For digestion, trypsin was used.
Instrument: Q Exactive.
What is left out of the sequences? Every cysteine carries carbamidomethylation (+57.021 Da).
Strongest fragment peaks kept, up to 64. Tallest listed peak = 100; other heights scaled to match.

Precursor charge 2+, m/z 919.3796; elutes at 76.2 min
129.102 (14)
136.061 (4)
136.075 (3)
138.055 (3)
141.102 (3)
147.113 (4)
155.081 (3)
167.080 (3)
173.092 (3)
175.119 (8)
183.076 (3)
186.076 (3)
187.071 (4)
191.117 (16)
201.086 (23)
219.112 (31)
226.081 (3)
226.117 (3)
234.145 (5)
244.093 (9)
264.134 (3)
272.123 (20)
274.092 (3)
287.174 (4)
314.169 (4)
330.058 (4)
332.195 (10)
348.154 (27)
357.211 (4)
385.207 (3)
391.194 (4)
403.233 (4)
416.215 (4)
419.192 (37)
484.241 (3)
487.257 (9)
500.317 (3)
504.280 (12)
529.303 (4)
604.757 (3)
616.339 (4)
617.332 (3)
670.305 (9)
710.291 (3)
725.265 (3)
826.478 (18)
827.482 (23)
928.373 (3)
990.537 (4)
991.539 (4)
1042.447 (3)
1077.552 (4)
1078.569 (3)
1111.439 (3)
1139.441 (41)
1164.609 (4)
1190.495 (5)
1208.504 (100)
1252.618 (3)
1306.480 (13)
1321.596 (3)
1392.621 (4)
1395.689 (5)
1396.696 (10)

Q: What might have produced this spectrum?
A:
- FAEALPS(ph)NEEGESYSK | 99%

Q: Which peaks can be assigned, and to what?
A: y1 = 147.113, y2 = 234.145, y4 = 484.241, y6 = 670.305, y8 = 928.373, y9 = 1042.447, y11 = 1306.480, y12(2+) = 710.291, b2 = 219.112, b3 = 348.154, b4 = 419.192, y1-H2O = 129.102, y10-H3PO4 = 1111.439, y11-H3PO4 = 1208.504, y11-H3PO4(2+) = 604.757, y12-H3PO4 = 1321.596, y13-H3PO4 = 1392.621, a2 = 191.117, a4 = 391.194, int. AE-CO = 173.092, int. AE-H2O = 183.076, int. EG = 187.071, int. AE = 201.086, int. NE-H2O = 226.081, int. NE = 244.093, int. AEA = 272.123, int. EAL = 314.169, int. AEAL = 385.207, immonium Y = 136.075

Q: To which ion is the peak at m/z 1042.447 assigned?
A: The ion y9 accounts for m/z 1042.447: the last 9 residues (NEEGESYSK), charge 1+.

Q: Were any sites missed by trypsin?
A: No missed cleavages.

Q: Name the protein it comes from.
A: Proenkephalin-A (PENK, A0A5K1TUC2, Macaca mulatta), residues 270 to 285 (shared; other genes: 1).

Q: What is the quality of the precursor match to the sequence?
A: Calc. m/z 919.3800, error -0.5 ppm.